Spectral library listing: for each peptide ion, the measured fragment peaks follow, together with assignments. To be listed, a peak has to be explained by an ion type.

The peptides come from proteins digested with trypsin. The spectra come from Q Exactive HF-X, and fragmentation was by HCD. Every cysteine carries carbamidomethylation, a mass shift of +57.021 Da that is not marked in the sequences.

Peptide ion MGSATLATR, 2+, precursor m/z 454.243
Masse 776.437 Int. 100 (y8);
Masse 104.055 Int. 72 (immonium M);
Masse 561.344 Int. 50 (y5);
Masse 719.416 Int. 39 (y7);
Masse 216.101 Int. 30 (internal-GSA);
Masse 189.072 Int. 30 (b2);
Masse 632.382 Int. 28 (y6);
Masse 347.208 Int. 28 (y3);
Masse 460.295 Int. 25 (y4);
Masse 175.121 Int. 24 (y1);
Masse 351.205 Int. 18 (y7-H2O++);
Masse 758.425 Int. 16 (y8-H2O);
Masse 276.106 Int. 15 (b3);
Masse 198.090 Int. 13 (internal-GSA-H2O);
Masse 161.077 Int. 12 (a2);
Masse 258.093 Int. 12 (b3-H2O);
Masse 276.171 Int. 8 (y2);
Masse 445.239 Int. 7 (prec-H2O++);
Masse 379.716 Int. 7 (y8-H2O++);
Masse 329.133 Int. 6 (b4-H2O)
Confidence: 99%

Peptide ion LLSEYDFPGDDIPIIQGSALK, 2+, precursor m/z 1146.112
Masse 1423.798 Int. 100 (y14);
Masse 926.580 Int. 59 (y9);
Masse 495.179 Int. 17 (internal-SEYD);
Masse 217.084 Int. 17 (internal-SE);
Masse 716.444 Int. 15 (y7);
Masse 603.357 Int. 15 (y6);
Masse 475.293 Int. 15 (y5);
Masse 227.179 Int. 13 (b2);
Masse 1570.869 Int. 13 (y15);
Masse 721.351 Int. 13 (b6);
Masse 868.424 Int. 11 (b7);
Masse 1685.882 Int. 10 (y16);
Masse 1326.751 Int. 9 (y13);
Masse 199.183 Int. 9 (a2);
Masse 712.406 Int. 9 (y14++);
Masse 1039.671 Int. 8 (y10);
Masse 380.149 Int. 8 (internal-SEY);
Masse 425.245 Int. 8 (b4-H2O);
Masse 120.083 Int. 8 (immonium F);
Masse 443.259 Int. 8 (b4);
Masse 785.934 Int. 7 (y15++);
Masse 1154.673 Int. 7 (y11);
Masse 703.339 Int. 7 (b6-H2O);
Masse 314.211 Int. 6 (b3);
Masse 850.406 Int. 6 (b7-H2O);
Masse 136.078 Int. 6 (immonium Y);
Masse 586.323 Int. 6 (y6-NH3);
Masse 498.227 Int. 6 (internal-PGDDI);
Masse 493.233 Int. 6 (internal-LSEY);
Masse 426.172 Int. 6 (internal-YDF);
Masse 840.425 Int. 5 (a7);
Masse 201.126 Int. 5 (internal-LS);
Masse 101.073 Int. 5 (immonium Q);
Masse 147.115 Int. 5 (y1);
Masse 385.142 Int. 5 (internal-PGDD);
Masse 211.147 Int. 4 (internal-IP);
Masse 260.199 Int. 4 (y2);
Masse 296.201 Int. 4 (b3-H2O);
Masse 1365.635 Int. 4 (b12);
Masse 279.101 Int. 4 (internal-YD);
Masse 588.314 Int. 4 (b5-H2O);
Masse 129.104 Int. 4 (y1-H2O);
Masse 362.138 Int. 3 (internal-SEY-H2O);
Masse 452.294 Int. 3 (internal-PIIQ)
Confidence: 99%